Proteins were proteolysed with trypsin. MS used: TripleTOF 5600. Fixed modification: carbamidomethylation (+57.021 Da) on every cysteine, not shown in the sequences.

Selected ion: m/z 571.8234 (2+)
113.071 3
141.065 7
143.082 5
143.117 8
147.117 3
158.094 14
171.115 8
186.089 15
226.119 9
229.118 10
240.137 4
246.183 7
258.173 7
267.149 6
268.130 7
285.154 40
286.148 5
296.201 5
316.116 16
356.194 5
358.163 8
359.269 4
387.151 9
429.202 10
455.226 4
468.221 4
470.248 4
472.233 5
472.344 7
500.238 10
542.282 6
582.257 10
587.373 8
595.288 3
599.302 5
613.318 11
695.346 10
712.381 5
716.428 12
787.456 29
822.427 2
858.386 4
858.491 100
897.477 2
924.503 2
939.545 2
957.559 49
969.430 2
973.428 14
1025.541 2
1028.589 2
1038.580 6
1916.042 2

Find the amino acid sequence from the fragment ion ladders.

Precursor neutral mass is 1141.632 Da (m/z 571.8234, charge state 2+).

The y ladder begins at 19.018 (water plus a proton) and is read from the C-terminus:
y2 246.183: +227.165 = a gap, perhaps K + V
y3 359.269: +113.086 = L/I
y4 472.344: +113.075 = L/I
y5 587.373: +115.029 = D
y6 716.428: +129.055 = E
y7 787.456: +71.028 = A
y8 858.491: +71.035 = A
y9 957.559: +99.068 = V
y10 1028.589: +71.030 = A
From the last y ion up to MH+: 114.05 = N

b series read N-terminus first; origin at a proton (1.007):
b2 186.089: +185.082 = a gap, perhaps A + N, or G + Q
b3 285.154: +99.065 = V
b4 356.194: +71.040 = A
b? 897.477: +541.283 = a stretch that the mass alone does not identify
How far from the last b ion to MH+ minus water? 227.15 = a gap, perhaps A + R, or K + V

So far the sequence reads NAVAAEDLL<gap 227.165>, with masses in place of the unread parts. L is written for L/I.

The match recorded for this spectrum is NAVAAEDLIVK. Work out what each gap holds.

VK accounts for the 227.165 gap (calc. 227.163).
Calculated mass 1141.634 Da; observed 1141.632 Da.

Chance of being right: 99%
Matched peaks: {"internal AA": 143.08, "a2": 158.09, "b2": 186.09, "internal DL": 229.12, "y2": 246.18, "b3-18": 267.15, "b3-17": 268.13, "b3": 285.15, "internal AED": 316.12, "b4": 356.19, "internal EDL": 358.16, "y3": 359.27, "internal AAED": 387.15, "y4": 472.34, "y5": 587.37, "y6": 716.43, "y7": 787.46, "y8": 858.49, "b9": 897.48, "y9-18": 939.55, "y9": 957.56, "y10": 1028.59}